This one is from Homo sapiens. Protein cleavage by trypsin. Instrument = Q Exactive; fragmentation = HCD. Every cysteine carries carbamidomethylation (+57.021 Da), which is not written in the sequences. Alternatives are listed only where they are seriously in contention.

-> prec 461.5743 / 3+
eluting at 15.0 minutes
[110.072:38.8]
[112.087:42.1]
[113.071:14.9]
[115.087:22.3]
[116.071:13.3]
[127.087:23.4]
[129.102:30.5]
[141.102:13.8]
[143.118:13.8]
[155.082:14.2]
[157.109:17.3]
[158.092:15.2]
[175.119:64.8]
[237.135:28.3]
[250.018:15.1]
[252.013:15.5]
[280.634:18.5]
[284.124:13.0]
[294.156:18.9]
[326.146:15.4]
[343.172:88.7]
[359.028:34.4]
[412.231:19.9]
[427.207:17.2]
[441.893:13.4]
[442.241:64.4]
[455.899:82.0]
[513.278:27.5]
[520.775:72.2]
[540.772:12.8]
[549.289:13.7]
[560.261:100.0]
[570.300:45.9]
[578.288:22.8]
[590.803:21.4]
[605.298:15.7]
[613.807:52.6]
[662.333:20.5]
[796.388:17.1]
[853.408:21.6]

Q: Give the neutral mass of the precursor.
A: It comes to 1381.701 Da, via (m/z − 1.00728) × 3.

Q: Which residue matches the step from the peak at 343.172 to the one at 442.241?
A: For a gap of 99.069, the match is valine (V), with residue mass 99.068.

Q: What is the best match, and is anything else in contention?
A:
* RADVAGPRPCQR | 0.99

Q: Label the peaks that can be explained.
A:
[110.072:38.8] ?
[112.087:42.1] imm R-NH3
[113.071:14.9] ?
[115.087:22.3] ?
[116.071:13.3] ?
[127.087:23.4] GP-CO internal
[129.102:30.5] ?
[141.102:13.8] ?
[143.118:13.8] ?
[155.082:14.2] GP internal
[157.109:17.3] y1-H2O+
[158.092:15.2] y1-NH3+
[175.119:64.8] y1+
[237.135:28.3] ?
[250.018:15.1] ?
[252.013:15.5] ?
[280.634:18.5] y4++
[284.124:13.0] ?
[294.156:18.9] ?
[326.146:15.4] b3-NH3+
[343.172:88.7] b3+
[359.028:34.4] ?
[412.231:19.9] b8++
[427.207:17.2] y7-NH3++
[441.893:13.4] ?
[442.241:64.4] b4+
[455.899:82.0] precursor-NH3+++
[513.278:27.5] b5+
[520.775:72.2] y9++
[540.772:12.8] b10++
[549.289:13.7] ?
[560.261:100.0] y4+
[570.300:45.9] b6+
[578.288:22.8] y10++
[590.803:21.4] ?
[605.298:15.7] y11-NH3++
[613.807:52.6] y11++
[662.333:20.5] ?
[796.388:17.1] y6-NH3+
[853.408:21.6] y7-NH3+